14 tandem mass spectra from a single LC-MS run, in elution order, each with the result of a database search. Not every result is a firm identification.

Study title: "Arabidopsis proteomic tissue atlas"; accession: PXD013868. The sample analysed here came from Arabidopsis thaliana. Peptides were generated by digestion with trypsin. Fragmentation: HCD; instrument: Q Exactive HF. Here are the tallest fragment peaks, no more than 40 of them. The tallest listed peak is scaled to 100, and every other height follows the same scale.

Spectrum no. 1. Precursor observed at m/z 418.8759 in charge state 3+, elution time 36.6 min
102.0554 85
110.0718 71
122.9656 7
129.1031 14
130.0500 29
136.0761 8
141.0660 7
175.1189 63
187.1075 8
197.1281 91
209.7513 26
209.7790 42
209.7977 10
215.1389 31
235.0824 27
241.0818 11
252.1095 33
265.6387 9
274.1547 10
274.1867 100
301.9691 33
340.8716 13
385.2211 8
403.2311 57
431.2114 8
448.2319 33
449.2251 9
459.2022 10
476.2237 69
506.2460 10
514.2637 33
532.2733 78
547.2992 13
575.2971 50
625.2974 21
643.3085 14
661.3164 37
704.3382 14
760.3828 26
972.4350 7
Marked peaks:
ion	m/z
y1	175.1189
y2	274.1867
y3	403.2311
y4	532.2733
y5	661.3164
y6	760.3828
y7++	449.2251
y8++	506.2460
y3-H2O	385.2211
y4-H2O	514.2637
y5-H2O	643.3085
b4-H2O	476.2237
b5-H2O	575.2971
b6-H2O	704.3382
a1	102.0554
a2	215.1389
int. NH	252.1095
immonium H	110.0718
Top candidate: ELNHVEEEVR isolated at M+1
Reliability: high
Molecular formula: C52H84N16O20

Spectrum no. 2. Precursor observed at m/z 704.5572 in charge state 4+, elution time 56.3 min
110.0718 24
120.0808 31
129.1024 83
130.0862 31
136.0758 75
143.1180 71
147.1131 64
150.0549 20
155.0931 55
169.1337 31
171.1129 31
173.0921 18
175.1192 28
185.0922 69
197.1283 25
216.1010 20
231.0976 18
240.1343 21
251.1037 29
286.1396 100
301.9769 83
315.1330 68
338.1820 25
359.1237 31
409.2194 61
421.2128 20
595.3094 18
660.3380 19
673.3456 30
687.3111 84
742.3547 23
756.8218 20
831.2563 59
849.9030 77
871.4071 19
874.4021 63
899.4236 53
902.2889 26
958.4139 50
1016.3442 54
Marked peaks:
ion	m/z
y1	147.1131
y7	899.4236
y14++	849.9030
b7	831.2563
b8	902.2889
b9	1016.3442
y1-H2O	129.1024
y1-NH3	130.0862
immonium H	110.0718
immonium F	120.0808
immonium Y	136.0758
Top candidate: DTSHDC(+57.02)DANVDSPEKKDPVFYMDK isolated at M+2
Reliability: fairly high
Molecular formula: C118H177N31O45S2

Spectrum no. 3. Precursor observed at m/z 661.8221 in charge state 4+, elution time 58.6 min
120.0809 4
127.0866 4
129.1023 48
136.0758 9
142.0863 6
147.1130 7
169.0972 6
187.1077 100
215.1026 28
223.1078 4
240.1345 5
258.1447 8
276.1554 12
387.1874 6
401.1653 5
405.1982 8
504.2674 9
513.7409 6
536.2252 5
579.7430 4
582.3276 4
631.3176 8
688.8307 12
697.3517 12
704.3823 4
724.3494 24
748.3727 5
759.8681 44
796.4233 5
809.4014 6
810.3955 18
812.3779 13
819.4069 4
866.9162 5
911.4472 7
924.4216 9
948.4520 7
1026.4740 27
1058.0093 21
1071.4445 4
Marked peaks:
ion	m/z
y1	147.1130
y2	276.1554
y3	405.1982
y4	504.2674
y6	704.3823
y7	819.4069
y8	948.4520
y11++	631.3176
y12++	688.8307
y13++	724.3494
y14++	759.8681
y15++	809.4014
y16++	866.9162
y17++	924.4216
y20++	1058.0093
y21+++	748.3727
y23+++	810.3955
b2	215.1026
b4	401.1653
b7	697.3517
b8	796.4233
b9	911.4472
b10	1026.4740
b10++	513.7409
y1-H2O	129.1023
y2-H2O	258.1447
y3-H2O	387.1874
a2	187.1077
int. PA	169.0972
Top candidate: DVGEKPAVDDVAADANKEDTVVEEK isolated at M+1
Reliability: high
Molecular formula: C110H179N29O46

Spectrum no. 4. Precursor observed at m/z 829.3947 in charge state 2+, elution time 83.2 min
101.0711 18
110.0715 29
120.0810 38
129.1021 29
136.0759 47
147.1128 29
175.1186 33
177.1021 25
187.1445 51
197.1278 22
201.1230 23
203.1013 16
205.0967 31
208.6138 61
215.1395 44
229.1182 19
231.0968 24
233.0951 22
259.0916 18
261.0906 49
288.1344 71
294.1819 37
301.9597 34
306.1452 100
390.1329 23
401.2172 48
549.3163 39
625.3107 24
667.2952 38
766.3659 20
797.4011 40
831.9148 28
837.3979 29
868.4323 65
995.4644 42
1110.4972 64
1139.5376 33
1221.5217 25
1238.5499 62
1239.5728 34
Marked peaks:
ion	m/z
y1	147.1128
y2	294.1819
y5	667.2952
y6	766.3659
y7	837.3979
y9	995.4644
y10	1110.4972
y11	1238.5499
b2	205.0967
b3	306.1452
y1-H2O	129.1021
y11-NH3	1221.5217
b3-H2O	288.1344
b4-H2O	401.2172
a2	177.1021
int. TI-CO	187.1445
int. TI-H2O	197.1278
int. VE-CO	201.1230
int. TI	215.1395
int. VE	229.1182
int. EE-CO	231.0968
int. EE	259.0916
immonium Q	101.0711
immonium F	120.0810
Top candidate: GFTIQDSAAVEEDFK isolated at M+1
Reliability: high
Molecular formula: C73H109N17O27

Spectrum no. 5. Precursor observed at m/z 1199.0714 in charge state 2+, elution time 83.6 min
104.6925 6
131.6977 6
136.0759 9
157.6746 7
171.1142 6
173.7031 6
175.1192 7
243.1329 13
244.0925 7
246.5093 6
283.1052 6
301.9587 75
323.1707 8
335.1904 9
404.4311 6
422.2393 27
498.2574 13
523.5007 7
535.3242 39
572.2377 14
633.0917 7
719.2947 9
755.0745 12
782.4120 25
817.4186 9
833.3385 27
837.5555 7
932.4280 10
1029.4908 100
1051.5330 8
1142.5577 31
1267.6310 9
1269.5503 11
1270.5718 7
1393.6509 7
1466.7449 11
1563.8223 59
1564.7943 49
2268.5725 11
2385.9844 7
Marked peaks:
ion	m/z
y3	335.1904
y4	498.2574
y7	817.4186
y8	932.4280
y9	1029.4908
y10	1142.5577
y13	1466.7449
y14	1563.8223
y14++	782.4120
b2	243.1329
b6	719.2947
b7	833.3385
b5-H2O	572.2377
int. EN	244.0925
int. PPQ	323.1707
int. PPQV	422.2393
int. PPQVL	535.3242
immonium Y	136.0759
Top candidate: ELMDTENPPQVLPN(+0.98)GYVYSTK isolated at M+1
Reliability: fairly high
Molecular formula: C106H162N24O37S

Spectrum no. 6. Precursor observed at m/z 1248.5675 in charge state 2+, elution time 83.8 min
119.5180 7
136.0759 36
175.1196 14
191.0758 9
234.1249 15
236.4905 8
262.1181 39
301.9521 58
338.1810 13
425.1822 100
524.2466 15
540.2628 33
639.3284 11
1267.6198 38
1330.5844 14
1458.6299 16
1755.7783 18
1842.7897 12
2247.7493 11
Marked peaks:
ion	m/z
y1	175.1196
y2	338.1810
y4	540.2628
y5	639.3284
y11	1330.5844
y12	1458.6299
y15	1755.7783
b2	262.1181
b3	425.1822
b4	524.2466
a2	234.1249
immonium Y	136.0759
Top candidate: NFYVESPTVQAM(+15.99)TEQDVAMYR isolated at M+1
Reliability: high
Molecular formula: C108H163N27O37S2

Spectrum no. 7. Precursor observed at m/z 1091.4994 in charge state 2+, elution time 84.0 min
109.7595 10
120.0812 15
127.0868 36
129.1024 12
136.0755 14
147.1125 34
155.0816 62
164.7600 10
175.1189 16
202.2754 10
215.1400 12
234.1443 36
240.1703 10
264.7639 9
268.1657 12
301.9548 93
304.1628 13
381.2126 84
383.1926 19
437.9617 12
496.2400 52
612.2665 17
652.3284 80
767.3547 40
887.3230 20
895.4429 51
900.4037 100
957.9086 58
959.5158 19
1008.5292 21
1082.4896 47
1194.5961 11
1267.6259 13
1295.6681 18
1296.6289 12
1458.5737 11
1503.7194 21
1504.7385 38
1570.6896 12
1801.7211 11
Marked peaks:
ion	m/z
y1	147.1125
y2	234.1443
y3	381.2126
y4	496.2400
y6	652.3284
y7	767.3547
y8	895.4429
y9	1008.5292
y10	1194.5961
y11	1295.6681
y16++	900.4037
y17++	957.9086
b2	155.0816
b3	268.1657
b4	383.1926
b7	612.2665
b9	887.3230
y1-H2O	129.1024
a2	127.0868
a3	240.1703
prec-H2O++	1082.4896
immonium F	120.0812
Top candidate: GPIN(+0.98)GGDC(+57.02)DTWLKDGVDFSK
Reliability: fairly high
Molecular formula: C94H140N24O34S

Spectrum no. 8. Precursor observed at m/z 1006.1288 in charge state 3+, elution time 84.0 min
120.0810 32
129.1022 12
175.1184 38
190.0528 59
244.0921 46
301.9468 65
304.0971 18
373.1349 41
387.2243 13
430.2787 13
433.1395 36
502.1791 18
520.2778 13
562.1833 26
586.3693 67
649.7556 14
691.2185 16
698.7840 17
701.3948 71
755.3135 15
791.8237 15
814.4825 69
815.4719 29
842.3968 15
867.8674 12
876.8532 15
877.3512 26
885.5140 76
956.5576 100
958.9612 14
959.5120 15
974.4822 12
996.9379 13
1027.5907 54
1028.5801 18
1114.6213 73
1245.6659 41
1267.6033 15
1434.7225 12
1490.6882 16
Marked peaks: none
Top candidate: unknown

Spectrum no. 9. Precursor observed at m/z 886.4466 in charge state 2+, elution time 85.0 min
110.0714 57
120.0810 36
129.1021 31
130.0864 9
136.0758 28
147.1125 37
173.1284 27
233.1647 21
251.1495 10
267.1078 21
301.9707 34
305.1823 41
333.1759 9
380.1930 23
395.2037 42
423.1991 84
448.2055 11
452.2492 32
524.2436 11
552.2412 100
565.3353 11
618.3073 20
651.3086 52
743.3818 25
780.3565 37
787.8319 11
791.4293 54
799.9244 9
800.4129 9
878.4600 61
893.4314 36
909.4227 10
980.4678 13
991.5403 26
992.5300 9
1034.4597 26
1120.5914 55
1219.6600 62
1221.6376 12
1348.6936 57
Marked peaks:
ion	m/z
y1	147.1125
y3	305.1823
y4	452.2492
y5	565.3353
y7	791.4293
y8	878.4600
y9	991.5403
y10	1120.5914
y11	1219.6600
y12	1348.6936
y13++	743.3818
y14++	799.9244
b4	423.1991
b5	552.2412
b6	651.3086
b7	780.3565
b8	893.4314
b9	980.4678
y1-H2O	129.1021
y1-NH3	130.0864
a4	395.2037
a5	524.2436
int. LH	251.1495
int. HE	267.1078
int. LHE	380.1930
immonium H	110.0714
immonium F	120.0810
Top candidate: GDLHEVELSPELFGTK isolated at M+1
Reliability: high
Molecular formula: C79H123N19O27

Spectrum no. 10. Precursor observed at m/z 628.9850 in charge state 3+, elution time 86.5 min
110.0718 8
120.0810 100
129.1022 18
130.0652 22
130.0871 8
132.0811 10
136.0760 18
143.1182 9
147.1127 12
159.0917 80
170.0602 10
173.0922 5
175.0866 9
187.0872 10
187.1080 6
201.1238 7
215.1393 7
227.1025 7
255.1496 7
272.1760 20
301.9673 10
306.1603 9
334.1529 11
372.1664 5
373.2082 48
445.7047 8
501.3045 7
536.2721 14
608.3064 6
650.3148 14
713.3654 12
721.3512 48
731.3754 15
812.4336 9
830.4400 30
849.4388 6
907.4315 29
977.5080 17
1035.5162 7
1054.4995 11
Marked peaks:
ion	m/z
y1	147.1127
y3	373.2082
y3++	187.1080
y4	536.2721
y5	650.3148
y6	721.3512
y7	907.4315
y8	1054.4995
b6	731.3754
b7	830.4400
b8	977.5080
y1-H2O	129.1022
y1-NH3	130.0871
y7-NH3++	445.7047
b6-H2O	713.3654
b7-H2O	812.4336
int. PE	227.1025
int. FW-CO	306.1603
int. FW	334.1529
int. WAN	372.1664
immonium F	120.0810
immonium Y	136.0760
immonium W	159.0917
Top candidate: KWIESSVFWANYPEK isolated at M+1
Reliability: high
Molecular formula: C91H126N20O24

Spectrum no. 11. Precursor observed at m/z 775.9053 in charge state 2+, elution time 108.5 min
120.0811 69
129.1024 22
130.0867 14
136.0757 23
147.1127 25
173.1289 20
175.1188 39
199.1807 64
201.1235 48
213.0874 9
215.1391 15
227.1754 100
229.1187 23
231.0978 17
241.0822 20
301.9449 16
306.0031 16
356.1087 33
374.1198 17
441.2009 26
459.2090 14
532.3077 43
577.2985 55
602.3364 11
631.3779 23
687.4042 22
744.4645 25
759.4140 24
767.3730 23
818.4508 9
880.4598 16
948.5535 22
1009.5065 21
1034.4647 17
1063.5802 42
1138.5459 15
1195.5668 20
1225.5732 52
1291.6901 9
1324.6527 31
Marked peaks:
ion	m/z
y1	147.1127
y5	577.2985
y6	767.3730
y7	880.4598
y8	1009.5065
y9	1138.5459
y10	1225.5732
y11	1324.6527
b2	227.1754
y1-H2O	129.1024
y1-NH3	130.0867
a2	199.1807
int. SEEL	459.2090
immonium F	120.0811
Top candidate: LLVSEELW(+3.99)PFGEK
Reliability: fairly high
Molecular formula: C73H111N15O22

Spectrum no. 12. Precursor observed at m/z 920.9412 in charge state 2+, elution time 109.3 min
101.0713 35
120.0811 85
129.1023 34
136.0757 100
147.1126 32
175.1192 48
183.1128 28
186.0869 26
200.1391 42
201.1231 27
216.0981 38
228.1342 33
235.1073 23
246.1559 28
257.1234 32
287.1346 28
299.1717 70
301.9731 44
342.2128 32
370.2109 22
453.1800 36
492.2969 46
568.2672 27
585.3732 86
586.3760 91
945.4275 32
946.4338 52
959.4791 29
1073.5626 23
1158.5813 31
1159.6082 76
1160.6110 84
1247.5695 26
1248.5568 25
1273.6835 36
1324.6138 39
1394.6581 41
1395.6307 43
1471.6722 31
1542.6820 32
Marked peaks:
ion	m/z
y1	175.1192
y2	246.1559
y4	492.2969
y10	1324.6138
y11	1471.6722
b4	257.1234
b5	370.2109
a5	342.2128
immonium F	120.0811
Top candidate: AAGGLFNW(+31.99)EEEIFVAR
Reliability: very low

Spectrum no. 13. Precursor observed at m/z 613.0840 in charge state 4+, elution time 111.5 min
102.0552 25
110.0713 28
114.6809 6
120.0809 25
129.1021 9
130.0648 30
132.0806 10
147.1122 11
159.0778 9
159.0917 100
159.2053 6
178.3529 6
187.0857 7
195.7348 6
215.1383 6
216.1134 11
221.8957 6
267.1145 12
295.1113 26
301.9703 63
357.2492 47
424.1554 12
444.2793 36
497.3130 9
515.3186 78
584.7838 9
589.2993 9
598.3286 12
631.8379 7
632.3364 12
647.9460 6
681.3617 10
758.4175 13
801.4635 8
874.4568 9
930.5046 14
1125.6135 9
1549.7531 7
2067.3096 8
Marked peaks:
ion	m/z
y1	147.1122
y3	357.2492
y4	444.2793
y5	515.3186
y7	758.4175
b5	598.3286
b9	1125.6135
b10++	631.8379
b11++	681.3617
b15++	874.4568
y1-H2O	129.1021
y5-H2O	497.3130
int. AS	159.0778
immonium E	102.0552
immonium H	110.0713
immonium W	159.0917
b10++ M+1	632.3364
Top candidate: LNRVDLEWVHVLSEGWASPLK isolated at M+1
Reliability: high
Molecular formula: C113H174N30O31

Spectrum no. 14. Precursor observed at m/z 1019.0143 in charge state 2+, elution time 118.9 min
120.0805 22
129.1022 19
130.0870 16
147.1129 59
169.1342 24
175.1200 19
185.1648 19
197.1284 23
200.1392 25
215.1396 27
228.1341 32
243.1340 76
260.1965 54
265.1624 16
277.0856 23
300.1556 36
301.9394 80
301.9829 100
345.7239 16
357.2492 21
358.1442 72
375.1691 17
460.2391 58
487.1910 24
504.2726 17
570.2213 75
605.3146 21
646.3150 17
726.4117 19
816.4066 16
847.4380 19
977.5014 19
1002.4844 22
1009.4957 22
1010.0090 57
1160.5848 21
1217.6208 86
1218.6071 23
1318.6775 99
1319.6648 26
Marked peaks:
ion	m/z
y1	147.1129
y2	260.1965
y4	504.2726
y5	605.3146
y7	847.4380
y11	1217.6208
y12	1318.6775
b2	228.1341
b3	375.1691
y1-H2O	129.1022
y1-NH3	130.0870
b3-NH3	358.1442
b4-NH3	487.1910
a2	200.1392
prec-H2O++	1009.4957
int. TL-H2O	197.1284
int. TL	215.1396
int. EL	243.1340
int. M(+15.99)E	277.0856
Top candidate: QVM(+15.99)ETLTGDVVELTEDIK isolated at M+1
Reliability: high
Molecular formula: C86H146N20O34S